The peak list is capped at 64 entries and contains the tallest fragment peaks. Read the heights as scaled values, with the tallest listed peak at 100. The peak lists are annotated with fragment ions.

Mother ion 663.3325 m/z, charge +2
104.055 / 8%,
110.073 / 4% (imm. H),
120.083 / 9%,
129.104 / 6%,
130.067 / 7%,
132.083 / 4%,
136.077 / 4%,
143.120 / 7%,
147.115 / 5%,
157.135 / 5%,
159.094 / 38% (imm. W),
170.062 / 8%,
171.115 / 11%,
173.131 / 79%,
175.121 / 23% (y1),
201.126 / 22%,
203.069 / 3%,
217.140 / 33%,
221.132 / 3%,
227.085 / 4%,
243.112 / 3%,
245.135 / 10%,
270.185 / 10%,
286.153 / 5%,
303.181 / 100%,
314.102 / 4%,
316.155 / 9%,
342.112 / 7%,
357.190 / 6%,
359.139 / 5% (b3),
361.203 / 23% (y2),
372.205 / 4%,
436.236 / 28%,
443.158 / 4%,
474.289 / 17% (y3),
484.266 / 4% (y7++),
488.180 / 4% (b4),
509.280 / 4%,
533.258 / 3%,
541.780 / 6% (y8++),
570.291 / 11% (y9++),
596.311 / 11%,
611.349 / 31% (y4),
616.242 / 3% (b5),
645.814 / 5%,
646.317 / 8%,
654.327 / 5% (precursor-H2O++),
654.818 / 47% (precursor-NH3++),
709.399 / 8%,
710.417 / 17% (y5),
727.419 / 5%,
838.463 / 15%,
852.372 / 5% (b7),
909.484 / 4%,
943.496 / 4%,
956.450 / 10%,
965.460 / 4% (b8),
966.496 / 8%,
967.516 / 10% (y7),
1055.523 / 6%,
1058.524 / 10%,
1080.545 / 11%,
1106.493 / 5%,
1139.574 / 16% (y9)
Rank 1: WGDEQVHIWR
Certainty: 0.99
Lower-ranked matches: none in contention
Mods: none; Molecular formula: C61H84N18O16; Calculated mass: 1324.6313 Da; Matched intensity: 34%; Bond coverage: 9 of 9; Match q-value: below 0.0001; Neutral mass: 1324.650 Da

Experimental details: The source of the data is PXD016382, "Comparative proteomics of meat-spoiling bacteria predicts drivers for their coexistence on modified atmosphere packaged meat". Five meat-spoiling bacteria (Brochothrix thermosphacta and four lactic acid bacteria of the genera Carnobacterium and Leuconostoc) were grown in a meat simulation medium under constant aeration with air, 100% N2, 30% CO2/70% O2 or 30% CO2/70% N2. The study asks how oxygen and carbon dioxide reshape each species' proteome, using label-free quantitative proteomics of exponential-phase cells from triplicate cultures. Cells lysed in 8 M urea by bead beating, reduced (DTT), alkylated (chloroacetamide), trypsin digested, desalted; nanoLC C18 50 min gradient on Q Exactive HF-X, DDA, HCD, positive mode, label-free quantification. Conditions of this sample: material: bacterial cells; medium: meat simulation medium; time: exponential growth phase. Digestion: trypsin. Acquisition details: instrument Q Exactive HF-X, fragmentation HCD.